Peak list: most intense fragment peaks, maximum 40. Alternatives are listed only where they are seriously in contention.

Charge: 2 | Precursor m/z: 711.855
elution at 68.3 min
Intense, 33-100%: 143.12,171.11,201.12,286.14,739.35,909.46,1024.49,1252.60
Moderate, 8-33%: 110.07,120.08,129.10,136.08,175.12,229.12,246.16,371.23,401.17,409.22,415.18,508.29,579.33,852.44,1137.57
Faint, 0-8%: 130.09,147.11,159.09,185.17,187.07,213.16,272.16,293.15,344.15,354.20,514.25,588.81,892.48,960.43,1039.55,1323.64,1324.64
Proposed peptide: VADIDGLC[+57.0215]AVYAR - confident
Formula: C61H99N17O20S
Bond coverage: 12 of 12
From protein: Succinyl-diaminopimelate desuccinylase (dapE, A0ABX6EF82)
Marked peaks: 136.08: imm. Y, 143.12: a2, 171.11: b2, 175.12: y1, 187.07: internal AD, 201.12: internal DI-28, 229.12: internal DI, 246.16: y2, 286.14: b3, 344.15: internal DID, 401.17: internal DIDG, 409.22: y3, 415.18: internal ADID, 508.29: y4, 514.25: b5, 579.33: y5, 739.35: y6, 852.44: y7, 909.46: y8, 1024.49: y9, 1137.57: y10, 1252.60: y11, 1323.64: y12, 1324.64: y12 13C

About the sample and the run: Sample species: Methylocystis hydrogenophila. Experimental condition: strain: SC2; material: cells. Peptides were produced with trypsin as the protease. Acquisition instrument: Q Exactive.